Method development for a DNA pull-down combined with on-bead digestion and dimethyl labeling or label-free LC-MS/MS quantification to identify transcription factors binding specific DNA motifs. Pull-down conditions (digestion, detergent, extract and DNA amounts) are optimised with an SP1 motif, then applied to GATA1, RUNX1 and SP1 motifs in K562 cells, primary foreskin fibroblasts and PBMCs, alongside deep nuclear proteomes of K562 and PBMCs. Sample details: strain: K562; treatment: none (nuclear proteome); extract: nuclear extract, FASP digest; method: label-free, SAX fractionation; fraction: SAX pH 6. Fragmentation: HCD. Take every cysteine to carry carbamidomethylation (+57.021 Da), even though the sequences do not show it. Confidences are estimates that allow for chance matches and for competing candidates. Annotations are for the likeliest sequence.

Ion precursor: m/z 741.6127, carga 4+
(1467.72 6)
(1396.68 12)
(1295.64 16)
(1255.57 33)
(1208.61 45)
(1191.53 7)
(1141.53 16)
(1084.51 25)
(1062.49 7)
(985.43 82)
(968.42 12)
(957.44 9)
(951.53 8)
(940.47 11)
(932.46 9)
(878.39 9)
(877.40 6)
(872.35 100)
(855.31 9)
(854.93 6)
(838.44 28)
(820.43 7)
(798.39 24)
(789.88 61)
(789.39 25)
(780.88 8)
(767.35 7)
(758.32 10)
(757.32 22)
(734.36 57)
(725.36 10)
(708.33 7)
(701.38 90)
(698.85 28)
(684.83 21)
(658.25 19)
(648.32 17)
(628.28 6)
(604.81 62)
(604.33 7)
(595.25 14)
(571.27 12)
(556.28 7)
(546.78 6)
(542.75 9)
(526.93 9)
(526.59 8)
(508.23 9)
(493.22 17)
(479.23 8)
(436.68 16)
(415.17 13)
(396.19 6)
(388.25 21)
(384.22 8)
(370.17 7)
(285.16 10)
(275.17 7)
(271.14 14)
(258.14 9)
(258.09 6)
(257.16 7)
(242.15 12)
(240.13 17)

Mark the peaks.
- 242.15: internal IQ
- 257.16: y2-H2O
- 258.09: internal PC
- 258.14: y2-NH3
- 271.14: internal VGN
- 275.17: y2
- 285.16: internal GNI
- 384.22: internal IVGN
- 388.25: y3
- 415.17: b3
- 436.68: b7++
- 493.22: b8++
- 508.23: internal PCLH
- 542.75: b9++
- 556.28: y9++
- 571.27: b10++
- 604.33: y5
- 604.81: y10++
- 628.28: b11++
- 648.32: y11++
- 658.25: b5
- 684.83: b12++
- 698.85: y12++
- 701.38: y6
- 725.36: y13-H2O++
- 734.36: y13++
- 757.32: b6
- 789.39: y14-H2O++
- 789.88: y14-NH3++
- 798.39: y14++
- 820.43: y7-H2O
- 838.44: y7
- 854.93: y15++
- 872.35: b7
- 940.47: y17++
- 951.53: y8
- 957.44: a8
- 985.43: b8
- 1084.51: b9
- 1141.53: b10
- 1208.61: y10
- 1255.57: b11
- 1295.64: y11
- 1396.68: y12
- 1467.72: y13

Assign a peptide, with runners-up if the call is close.
NYHNEVDIVGNIQATSPCLHPTDLQK
Match confidence: very high

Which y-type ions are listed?
y2, y3, y5, y6, y7, y8, y9, y10, y11, y12, y13, y14, y15 and y17.

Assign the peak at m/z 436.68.
m/z 436.68 is b7++: the first 7 residues (NYHNEVD), charge 2+.